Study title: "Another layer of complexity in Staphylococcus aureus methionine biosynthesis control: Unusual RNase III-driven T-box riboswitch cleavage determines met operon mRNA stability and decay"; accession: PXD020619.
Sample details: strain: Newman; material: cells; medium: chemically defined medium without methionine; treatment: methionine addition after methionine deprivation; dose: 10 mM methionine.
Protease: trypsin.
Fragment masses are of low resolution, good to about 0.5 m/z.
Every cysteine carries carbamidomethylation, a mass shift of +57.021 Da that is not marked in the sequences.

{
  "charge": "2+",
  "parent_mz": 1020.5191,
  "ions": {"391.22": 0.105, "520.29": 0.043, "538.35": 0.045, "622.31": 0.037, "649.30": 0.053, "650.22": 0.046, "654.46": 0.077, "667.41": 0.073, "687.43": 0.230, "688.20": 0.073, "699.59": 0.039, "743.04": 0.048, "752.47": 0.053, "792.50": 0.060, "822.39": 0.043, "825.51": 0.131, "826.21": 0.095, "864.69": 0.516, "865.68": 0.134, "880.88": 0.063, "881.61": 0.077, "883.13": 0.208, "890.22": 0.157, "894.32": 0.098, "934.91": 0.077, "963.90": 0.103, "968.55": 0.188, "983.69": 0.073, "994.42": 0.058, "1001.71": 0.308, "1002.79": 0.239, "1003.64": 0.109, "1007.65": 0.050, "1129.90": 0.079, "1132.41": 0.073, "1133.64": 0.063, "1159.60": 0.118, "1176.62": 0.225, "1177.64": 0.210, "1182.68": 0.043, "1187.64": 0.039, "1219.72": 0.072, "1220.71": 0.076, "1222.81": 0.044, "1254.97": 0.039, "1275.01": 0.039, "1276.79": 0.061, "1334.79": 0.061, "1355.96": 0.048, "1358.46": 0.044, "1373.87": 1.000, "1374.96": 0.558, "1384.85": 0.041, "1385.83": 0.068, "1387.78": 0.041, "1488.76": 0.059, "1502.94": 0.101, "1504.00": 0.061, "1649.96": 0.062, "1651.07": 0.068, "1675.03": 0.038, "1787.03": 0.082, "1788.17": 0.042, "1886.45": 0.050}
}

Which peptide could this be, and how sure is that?
NFEFEPFQHPITGELVK(+8)
Confidence: confident

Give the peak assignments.
391.22 [b3], 520.29 [b4-H2O], 538.35 [b4], 649.30 [b5-H2O], 654.46 [y6], 667.41 [b5], 687.43 [y12^2], 743.04 [y13-H2O^2], 825.51 [y14^2], 864.69 [y8], 865.68 [y8 13C], 890.22 [y15^2], 894.32 [b15^2 or b7-NH3], 963.90 [y16^2], 983.69 [y9-H2O], 1001.71 [y9], 1002.79 [y9 13C], 1129.90 [y10], 1159.60 [b9-NH3], 1176.62 [b9], 1177.64 [b9 13C], 1276.79 [y11], 1355.96 [y12-H2O], 1373.87 [y12], 1374.96 [y12 13C], 1502.94 [y13], 1504.00 [y13 13C], 1649.96 [y14], 1651.07 [y14 13C], 1787.03 [b15], 1788.17 [b15 13C]

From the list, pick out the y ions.
y6, y8, y9, y10, y11, y12, y13, y14, y15 and y16.

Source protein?
16S rRNA (cytosine(967)-C(5))-methyltransferase (NWMN_1127, A0A0H3KCD6), residues 395 to 411.

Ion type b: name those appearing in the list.
b3, b4, b5, b9 and b15.